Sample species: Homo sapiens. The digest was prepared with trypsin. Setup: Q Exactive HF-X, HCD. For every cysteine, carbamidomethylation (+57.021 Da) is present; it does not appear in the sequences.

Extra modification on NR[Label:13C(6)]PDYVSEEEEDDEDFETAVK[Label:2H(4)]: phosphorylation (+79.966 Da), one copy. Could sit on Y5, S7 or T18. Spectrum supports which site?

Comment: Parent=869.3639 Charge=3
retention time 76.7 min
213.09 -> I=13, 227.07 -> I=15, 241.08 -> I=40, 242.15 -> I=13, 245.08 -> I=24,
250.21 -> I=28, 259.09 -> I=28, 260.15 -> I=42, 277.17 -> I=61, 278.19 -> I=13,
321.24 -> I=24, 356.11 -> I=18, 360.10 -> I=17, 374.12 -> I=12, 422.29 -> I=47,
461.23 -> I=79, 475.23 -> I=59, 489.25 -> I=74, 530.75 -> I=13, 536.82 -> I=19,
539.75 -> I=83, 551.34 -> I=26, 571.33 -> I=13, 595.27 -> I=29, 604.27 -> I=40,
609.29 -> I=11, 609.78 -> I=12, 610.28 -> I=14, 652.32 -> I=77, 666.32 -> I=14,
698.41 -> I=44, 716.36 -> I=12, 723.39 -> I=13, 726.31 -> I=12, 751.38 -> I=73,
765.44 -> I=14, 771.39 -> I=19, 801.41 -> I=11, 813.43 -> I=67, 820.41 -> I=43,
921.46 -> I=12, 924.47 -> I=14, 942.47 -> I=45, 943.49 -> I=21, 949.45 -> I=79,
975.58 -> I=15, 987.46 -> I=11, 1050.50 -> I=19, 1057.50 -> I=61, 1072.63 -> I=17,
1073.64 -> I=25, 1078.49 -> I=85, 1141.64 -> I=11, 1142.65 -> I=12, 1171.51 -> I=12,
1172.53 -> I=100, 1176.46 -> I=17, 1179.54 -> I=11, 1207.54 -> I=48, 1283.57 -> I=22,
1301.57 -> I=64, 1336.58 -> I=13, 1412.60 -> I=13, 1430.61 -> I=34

The modification is assigned to S7: NR[Label:13C(6)]PDYVS[Phospho]EEEEDDEDFETAVK[Label:2H(4)]. Judged by b5 at 652.32 and b6 at 751.38, the fit is to S7 and not to Y5. The site that agrees with y7 at 813.43, y10 at 1172.53 and y11 at 1301.57 is S7 and not T18.

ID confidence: near certain, 99%
Assigned peaks: 250.21 y2 | 321.24 y3 | 422.29 y4 | 551.34 y5 | 698.41 y6 | 813.43 y7 | 942.47 y8 | 1057.50 y9 | 1172.53 y10 | 1301.57 y11 | 1430.61 y12 | 277.17 b2 | 489.25 b4 | 652.32 b5 | 751.38 b6 | 1176.46 b9 | 924.47 y8-H2O | 1412.60 y12-H2O | 260.15 b2-NH3 | 820.41 b7-H3PO4 | 949.45 b8-H3PO4 | 475.23 b8-H3PO4^2 | 1078.49 b9-H3PO4 | 539.75 b9-H3PO4^2 | 1207.54 b10-H3PO4 | 604.27 b10-H3PO4^2 | 1336.58 b11-H3PO4 | 726.31 b12-H3PO4^2 | 723.39 a6 | 213.09 PD internal | 227.07 ED-H2O internal | 241.08 EE-H2O internal | 245.08 ED internal | 259.09 EE internal | 356.11 EED-H2O internal | 360.10 EDD internal | 374.12 EED internal